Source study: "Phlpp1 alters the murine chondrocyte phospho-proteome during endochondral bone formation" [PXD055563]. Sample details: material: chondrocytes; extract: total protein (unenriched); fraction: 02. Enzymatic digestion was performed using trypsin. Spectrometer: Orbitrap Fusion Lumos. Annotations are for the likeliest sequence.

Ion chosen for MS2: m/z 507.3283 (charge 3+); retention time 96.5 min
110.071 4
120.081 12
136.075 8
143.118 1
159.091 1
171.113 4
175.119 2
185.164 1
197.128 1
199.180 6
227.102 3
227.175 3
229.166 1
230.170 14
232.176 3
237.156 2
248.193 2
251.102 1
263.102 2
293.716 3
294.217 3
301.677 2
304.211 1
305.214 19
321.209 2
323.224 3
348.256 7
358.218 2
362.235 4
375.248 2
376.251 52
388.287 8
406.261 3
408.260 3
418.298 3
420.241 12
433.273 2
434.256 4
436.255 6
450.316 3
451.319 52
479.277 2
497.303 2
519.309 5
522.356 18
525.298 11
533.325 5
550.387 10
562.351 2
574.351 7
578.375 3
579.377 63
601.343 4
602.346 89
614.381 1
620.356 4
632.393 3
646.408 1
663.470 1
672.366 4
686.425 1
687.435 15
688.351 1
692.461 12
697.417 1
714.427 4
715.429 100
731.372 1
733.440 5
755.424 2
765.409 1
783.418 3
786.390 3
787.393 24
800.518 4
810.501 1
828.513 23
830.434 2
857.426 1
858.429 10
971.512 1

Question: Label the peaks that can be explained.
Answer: 143.118: internal-LG-CO, 171.113: internal-LG, 199.180: internal-LL-CO, 227.102: internal-PE, 227.175: internal-LL, 305.214: tag ion, 348.256: a1, 376.251: b1, 451.319: y1, 522.356: y2, 562.351: y3-NH3, 574.351: a3, 579.377: y3, 602.346: b3, 687.435: a4, 692.461: y4, 697.417: b4-H2O, 715.429: b4, 800.518: a5, 810.501: b5-H2O, 828.513: b5

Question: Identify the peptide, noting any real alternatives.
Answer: [TMTpro]-APELLLGAK[TMTpro]
Confidence: firm

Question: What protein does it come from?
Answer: Cyclin-dependent kinase 11B (Cdk11b, P24788), residues 594 to 602.

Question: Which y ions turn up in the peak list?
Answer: y1, y2, y3 and y4.

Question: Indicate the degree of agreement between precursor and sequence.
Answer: Using the theoretical m/z of 507.3283, one obtains an error of 0.0 ppm.

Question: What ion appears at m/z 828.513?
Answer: The peak at m/z 828.513 is b5: the first 5 residues (APELL), charge 1+.